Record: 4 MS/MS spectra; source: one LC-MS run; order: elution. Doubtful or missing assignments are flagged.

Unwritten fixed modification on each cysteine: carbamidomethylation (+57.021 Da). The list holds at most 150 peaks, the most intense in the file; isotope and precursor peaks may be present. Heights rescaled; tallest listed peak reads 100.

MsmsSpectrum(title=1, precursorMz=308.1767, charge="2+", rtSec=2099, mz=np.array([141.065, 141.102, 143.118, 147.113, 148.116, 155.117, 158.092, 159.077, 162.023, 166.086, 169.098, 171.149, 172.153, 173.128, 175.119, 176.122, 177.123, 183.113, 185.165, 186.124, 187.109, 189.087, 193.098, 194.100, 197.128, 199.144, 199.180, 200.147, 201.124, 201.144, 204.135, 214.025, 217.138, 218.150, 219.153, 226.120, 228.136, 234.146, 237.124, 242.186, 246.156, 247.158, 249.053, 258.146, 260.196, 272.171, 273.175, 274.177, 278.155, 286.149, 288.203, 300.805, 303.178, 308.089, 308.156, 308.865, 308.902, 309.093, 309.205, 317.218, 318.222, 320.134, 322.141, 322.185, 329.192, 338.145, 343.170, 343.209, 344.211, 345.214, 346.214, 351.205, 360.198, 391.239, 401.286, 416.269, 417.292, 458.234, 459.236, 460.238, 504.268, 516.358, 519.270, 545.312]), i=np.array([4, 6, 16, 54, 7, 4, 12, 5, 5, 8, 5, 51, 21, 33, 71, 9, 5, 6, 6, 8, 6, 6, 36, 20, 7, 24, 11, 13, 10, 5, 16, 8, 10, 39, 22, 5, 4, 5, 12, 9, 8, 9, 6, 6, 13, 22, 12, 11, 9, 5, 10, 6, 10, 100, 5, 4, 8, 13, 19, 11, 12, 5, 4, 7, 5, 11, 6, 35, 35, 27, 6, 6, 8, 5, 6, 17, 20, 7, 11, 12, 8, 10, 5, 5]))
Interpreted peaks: -
Best match: no confident match

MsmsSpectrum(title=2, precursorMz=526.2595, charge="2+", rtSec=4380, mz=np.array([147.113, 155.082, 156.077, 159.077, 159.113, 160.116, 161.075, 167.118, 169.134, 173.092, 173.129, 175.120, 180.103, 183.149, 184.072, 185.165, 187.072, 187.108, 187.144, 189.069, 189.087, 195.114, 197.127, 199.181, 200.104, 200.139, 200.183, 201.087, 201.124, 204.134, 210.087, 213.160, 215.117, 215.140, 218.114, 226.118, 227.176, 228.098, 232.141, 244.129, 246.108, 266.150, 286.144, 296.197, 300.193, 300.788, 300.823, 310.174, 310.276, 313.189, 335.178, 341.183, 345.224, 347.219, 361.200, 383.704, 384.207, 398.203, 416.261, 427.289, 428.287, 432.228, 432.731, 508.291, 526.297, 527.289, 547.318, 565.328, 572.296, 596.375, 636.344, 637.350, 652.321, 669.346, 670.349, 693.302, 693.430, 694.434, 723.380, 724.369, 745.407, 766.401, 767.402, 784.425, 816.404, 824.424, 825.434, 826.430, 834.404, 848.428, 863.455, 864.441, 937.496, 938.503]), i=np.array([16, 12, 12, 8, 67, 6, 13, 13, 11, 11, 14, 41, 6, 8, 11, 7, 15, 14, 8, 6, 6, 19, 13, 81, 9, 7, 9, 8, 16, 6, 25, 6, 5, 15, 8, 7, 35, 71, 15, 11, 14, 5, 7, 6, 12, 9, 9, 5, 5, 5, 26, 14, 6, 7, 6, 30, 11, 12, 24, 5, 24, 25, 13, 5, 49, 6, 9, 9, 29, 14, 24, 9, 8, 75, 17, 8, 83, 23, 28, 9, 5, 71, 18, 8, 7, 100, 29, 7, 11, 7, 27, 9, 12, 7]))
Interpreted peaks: 161.075: a2 | 175.120: y1 | 189.069: b2 | 335.178: y5^2+ | 361.200: y2 | 383.704: y6^2+ | 384.207: y6^2+ isotope | 432.228: y7^2+ | 432.731: y7^2+ isotope | 572.296: y4 | 652.321: y5-NH3 | 669.346: y5 | 670.349: y5 isotope | 766.401: y6 | 767.402: y6 isotope | 863.455: y7
Best match: GMPPPPNWR, fairly confident, 90%
Monoisotopic mass: 1050.5069 Da
Precursor error: -2.3 ppm
Source protein: Catenin delta 1 (Ctnnd1, A0ABK0LIE1)

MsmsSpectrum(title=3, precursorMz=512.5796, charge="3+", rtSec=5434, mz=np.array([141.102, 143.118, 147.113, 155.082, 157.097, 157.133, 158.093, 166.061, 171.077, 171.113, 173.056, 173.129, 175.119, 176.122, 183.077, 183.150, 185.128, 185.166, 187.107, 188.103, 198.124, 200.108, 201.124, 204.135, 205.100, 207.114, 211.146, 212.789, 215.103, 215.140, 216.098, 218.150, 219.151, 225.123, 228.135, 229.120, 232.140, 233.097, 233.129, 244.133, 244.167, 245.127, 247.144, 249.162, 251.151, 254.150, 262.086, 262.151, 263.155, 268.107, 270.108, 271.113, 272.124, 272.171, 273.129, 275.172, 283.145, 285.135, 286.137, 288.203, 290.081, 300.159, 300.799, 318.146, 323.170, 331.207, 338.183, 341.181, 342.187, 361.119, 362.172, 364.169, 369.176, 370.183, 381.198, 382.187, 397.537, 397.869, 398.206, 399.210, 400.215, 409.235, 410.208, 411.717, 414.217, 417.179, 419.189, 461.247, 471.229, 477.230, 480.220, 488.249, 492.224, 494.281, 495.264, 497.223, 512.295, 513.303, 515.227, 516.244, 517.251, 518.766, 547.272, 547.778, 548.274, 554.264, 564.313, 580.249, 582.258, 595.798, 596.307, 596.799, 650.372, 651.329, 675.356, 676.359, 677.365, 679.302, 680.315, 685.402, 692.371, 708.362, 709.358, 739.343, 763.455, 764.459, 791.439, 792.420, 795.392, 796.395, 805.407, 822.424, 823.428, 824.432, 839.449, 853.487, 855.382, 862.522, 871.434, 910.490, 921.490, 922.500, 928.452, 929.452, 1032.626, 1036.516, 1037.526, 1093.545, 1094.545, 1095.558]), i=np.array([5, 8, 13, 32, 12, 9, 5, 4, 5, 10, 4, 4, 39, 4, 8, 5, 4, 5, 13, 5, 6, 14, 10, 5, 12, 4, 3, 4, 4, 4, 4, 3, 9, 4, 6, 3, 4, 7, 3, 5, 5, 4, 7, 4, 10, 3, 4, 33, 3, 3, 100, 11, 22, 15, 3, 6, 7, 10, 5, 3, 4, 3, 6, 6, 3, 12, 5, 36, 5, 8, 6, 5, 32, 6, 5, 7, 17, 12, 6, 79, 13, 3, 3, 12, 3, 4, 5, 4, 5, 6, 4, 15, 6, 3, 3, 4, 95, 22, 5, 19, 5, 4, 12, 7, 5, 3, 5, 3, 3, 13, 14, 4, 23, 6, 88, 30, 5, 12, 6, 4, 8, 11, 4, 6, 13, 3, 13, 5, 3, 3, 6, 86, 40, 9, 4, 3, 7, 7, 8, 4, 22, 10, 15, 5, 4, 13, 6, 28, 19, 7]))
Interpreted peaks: -
Best match: no confident match

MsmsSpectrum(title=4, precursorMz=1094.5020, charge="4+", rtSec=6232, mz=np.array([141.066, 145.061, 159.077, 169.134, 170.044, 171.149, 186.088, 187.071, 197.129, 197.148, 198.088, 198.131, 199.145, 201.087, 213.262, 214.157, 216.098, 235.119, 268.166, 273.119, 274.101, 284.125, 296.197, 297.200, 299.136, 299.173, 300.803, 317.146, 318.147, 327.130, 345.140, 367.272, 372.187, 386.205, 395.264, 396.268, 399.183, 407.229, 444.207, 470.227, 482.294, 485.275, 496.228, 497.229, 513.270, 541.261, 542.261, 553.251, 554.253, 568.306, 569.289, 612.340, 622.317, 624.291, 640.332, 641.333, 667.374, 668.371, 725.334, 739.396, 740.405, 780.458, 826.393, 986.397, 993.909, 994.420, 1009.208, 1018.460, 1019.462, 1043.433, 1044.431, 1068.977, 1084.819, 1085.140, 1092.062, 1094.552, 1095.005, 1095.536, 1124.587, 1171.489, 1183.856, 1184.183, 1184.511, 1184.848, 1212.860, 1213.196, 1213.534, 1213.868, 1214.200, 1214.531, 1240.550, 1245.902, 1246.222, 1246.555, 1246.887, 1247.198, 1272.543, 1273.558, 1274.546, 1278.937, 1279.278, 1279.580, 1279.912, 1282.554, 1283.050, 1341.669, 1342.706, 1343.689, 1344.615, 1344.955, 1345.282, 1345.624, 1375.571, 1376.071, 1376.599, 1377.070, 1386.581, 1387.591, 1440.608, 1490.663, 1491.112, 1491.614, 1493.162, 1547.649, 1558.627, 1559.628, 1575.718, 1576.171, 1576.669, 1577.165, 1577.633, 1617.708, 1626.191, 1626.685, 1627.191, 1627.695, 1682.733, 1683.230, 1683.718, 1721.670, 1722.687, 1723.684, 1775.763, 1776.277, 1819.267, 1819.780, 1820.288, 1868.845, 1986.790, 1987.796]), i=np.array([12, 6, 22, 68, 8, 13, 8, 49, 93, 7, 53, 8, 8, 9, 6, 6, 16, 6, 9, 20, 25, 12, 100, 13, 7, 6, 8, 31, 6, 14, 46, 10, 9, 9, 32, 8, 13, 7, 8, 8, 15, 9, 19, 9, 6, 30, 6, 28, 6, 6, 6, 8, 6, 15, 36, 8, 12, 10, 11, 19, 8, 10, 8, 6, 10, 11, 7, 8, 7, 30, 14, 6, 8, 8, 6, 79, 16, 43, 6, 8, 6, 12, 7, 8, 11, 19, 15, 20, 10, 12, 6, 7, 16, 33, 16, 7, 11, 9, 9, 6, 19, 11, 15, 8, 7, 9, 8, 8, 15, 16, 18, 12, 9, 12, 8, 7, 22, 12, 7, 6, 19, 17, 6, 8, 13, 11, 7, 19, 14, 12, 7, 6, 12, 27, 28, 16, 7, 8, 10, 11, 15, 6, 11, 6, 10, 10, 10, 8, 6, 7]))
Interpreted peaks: -
Best match: no reliable match

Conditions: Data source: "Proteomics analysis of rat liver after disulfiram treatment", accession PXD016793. Organism: Rattus norvegicus. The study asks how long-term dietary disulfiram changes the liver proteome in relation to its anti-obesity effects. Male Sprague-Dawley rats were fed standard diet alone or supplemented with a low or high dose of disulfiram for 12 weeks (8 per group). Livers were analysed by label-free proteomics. Sample details: strain: Sprague-Dawley; material: liver; treatment: none (standard diet alone); dose: 0 mg/kg body weight; medium: standard diet; time: 12 weeks. The proteins had been digested by trypsin. The measurements used Q Exactive as the mass spectrometer and HCD for fragmentation.